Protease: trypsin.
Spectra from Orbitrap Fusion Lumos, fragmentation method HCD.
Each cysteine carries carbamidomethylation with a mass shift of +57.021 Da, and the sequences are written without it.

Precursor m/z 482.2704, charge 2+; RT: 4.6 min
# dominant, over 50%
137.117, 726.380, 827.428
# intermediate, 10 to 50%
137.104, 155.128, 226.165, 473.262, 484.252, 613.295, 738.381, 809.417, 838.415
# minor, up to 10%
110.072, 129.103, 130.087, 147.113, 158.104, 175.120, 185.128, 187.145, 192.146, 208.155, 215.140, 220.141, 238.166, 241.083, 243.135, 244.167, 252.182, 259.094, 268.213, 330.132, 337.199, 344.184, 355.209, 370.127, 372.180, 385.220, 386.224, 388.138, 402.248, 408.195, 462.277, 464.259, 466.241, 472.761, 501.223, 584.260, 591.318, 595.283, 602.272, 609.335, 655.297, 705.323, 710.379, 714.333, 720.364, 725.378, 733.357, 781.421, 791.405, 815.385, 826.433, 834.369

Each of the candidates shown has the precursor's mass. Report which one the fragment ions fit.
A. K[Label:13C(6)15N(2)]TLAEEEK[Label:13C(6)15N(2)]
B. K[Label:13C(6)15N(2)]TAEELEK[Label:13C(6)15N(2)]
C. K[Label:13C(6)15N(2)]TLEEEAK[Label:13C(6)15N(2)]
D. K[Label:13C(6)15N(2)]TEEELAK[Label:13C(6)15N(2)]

K[Label:13C(6)15N(2)]TLEEEAK[Label:13C(6)15N(2)], labeled C. Matched b and y ions per candidate: 6 for A, 5 for B, 11 for C and 7 for D.

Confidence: 0.99
Ion assignments:
137.117 y1-H2O
155.128 y1
187.145 int(TL-CO)
208.155 y2-H2O
215.140 int(TL)
226.165 y2
238.166 b2
241.083 int(EE-H2O)
243.135 int(LE)
259.094 int(EE)
330.132 int(EEA)
337.199 y3-H2O
344.184 int(TLE)
355.209 y3
370.127 int(EEE-H2O)
372.180 int(LEE)
388.138 int(EEE)
466.241 y4-H2O
484.252 y4
501.223 int(LEEE)
595.283 y5-H2O
609.335 b5
613.295 y5
720.364 b6-H2O
726.380 y6
738.381 b6
781.421 a7
791.405 b7-H2O
809.417 b7
827.428 y7